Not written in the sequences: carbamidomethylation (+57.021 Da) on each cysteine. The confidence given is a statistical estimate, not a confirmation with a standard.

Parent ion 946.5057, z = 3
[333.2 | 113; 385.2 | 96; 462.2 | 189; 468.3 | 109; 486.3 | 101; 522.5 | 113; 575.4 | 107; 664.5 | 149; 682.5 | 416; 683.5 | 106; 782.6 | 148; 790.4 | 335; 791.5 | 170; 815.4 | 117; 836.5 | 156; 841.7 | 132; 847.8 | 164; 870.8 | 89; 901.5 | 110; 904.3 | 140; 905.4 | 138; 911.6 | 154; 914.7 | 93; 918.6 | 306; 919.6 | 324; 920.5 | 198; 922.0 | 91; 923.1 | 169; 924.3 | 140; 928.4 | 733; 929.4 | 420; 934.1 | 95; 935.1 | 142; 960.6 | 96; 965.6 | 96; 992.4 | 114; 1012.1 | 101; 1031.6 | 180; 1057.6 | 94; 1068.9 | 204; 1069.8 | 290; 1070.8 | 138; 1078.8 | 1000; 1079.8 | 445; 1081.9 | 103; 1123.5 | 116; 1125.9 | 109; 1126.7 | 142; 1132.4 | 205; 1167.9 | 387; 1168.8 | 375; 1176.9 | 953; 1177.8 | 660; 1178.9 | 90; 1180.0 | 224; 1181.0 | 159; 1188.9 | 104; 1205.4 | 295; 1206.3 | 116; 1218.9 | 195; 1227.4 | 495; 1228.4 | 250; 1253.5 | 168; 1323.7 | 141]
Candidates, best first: {"ASLITPVPGGVGPMTIAMLLQNTLESAR": 0.90}
Chemical formula: C124H213N33O38S2
Intensity explained: 44%
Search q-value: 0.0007
Source protein: Uncharacterized protein (CHLRE_03g182450v5, A8JH65)
Protein positions: 303-330
Precursor neutral mass: 2836.495 Da
Stretches of unproven order: A1-I4, P6-V7, P8-G9, G10-M18, S26-R28
Annotated peaks:
[333.2 | 113 y(3); 385.2 | 96 b(4); 462.2 | 189 y(4); 468.3 | 109 b(5)-H2O; 486.3 | 101 b(5); 522.5 | 113 unassigned; 575.4 | 107 y(5); 664.5 | 149 b(7)-H2O; 682.5 | 416 b(7); 683.5 | 106 b(7) isotope; 782.6 | 148 unassigned; 790.4 | 335 y(7); 791.5 | 170 y(7) isotope; 815.4 | 117 unassigned; 836.5 | 156 b(9); 841.7 | 132 unassigned; 847.8 | 164 b(18) 2+; 870.8 | 89 unassigned; 901.5 | 110 y(8)-NH3; 904.3 | 140 b(19) 2+; 905.4 | 138 unassigned; 911.6 | 154 unassigned; 914.7 | 93 y(17)-H2O 2+; 918.6 | 306 y(8); 919.6 | 324 unassigned; 920.5 | 198 unassigned; 922.0 | 91 unassigned; 923.1 | 169 unassigned; 924.3 | 140 unassigned; 928.4 | 733 unassigned; 929.4 | 420 unassigned; 934.1 | 95 unassigned; 935.1 | 142 unassigned; 960.6 | 96 b(20) 2+; 965.6 | 96 unassigned; 992.4 | 114 unassigned; 1012.1 | 101 unassigned; 1031.6 | 180 y(9); 1057.6 | 94 unassigned; 1068.9 | 204 unassigned; 1069.8 | 290 unassigned; 1070.8 | 138 unassigned; 1078.8 | 1000 y(21) 2+; 1079.8 | 445 unassigned; 1081.9 | 103 b(22) 2+; 1123.5 | 116 unassigned; 1125.9 | 109 unassigned; 1126.7 | 142 unassigned; 1132.4 | 205 b(23) 2+; 1167.9 | 387 unassigned; 1168.8 | 375 unassigned; 1176.9 | 953 y(23) 2+; 1177.8 | 660 unassigned; 1178.9 | 90 unassigned; 1180.0 | 224 unassigned; 1181.0 | 159 unassigned; 1188.9 | 104 b(24) 2+; 1205.4 | 295 unassigned; 1206.3 | 116 unassigned; 1218.9 | 195 unassigned; 1227.4 | 495 y(24) 2+; 1228.4 | 250 unassigned; 1253.5 | 168 b(25) 2+; 1323.7 | 141 unassigned]

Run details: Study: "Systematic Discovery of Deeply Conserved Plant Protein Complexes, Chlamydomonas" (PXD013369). Biological source: Chlamydomonas reinhardtii. Enzymatic digestion was performed using trypsin. Low-resolution MS/MS; allow 0.5 m/z on fragment masses.